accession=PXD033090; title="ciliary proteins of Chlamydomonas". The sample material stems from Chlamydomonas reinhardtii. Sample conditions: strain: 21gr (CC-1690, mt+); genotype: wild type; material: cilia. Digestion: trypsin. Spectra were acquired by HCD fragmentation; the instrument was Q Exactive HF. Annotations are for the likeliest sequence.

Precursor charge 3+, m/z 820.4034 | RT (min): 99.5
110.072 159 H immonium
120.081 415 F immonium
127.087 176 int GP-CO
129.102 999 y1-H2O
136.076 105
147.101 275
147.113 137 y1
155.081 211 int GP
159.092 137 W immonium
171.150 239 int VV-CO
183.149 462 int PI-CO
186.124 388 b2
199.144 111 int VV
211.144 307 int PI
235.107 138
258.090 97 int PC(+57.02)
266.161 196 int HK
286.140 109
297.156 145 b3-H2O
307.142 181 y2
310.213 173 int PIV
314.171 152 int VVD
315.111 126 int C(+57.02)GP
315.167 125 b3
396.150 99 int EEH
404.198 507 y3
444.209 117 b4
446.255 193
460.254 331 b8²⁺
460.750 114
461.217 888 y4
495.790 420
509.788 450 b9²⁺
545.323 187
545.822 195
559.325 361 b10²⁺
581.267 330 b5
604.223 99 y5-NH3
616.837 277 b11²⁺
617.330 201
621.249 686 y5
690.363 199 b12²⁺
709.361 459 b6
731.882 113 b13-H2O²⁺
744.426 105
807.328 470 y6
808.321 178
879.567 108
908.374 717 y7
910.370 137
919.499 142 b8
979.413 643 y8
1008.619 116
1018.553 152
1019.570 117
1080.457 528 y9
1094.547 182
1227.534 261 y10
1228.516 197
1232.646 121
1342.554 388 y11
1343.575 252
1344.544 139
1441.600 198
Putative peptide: GKEEHKPIVVDFTATWC(+57.02)GPC(+57.02)K, secure, 99%
Precursor mass error: +4.5 ppm; Bond coverage: 18 of 20; Taxon: Chlamydomonas reinhardtii; Stretches of unproven order: G1-K2, P7-I8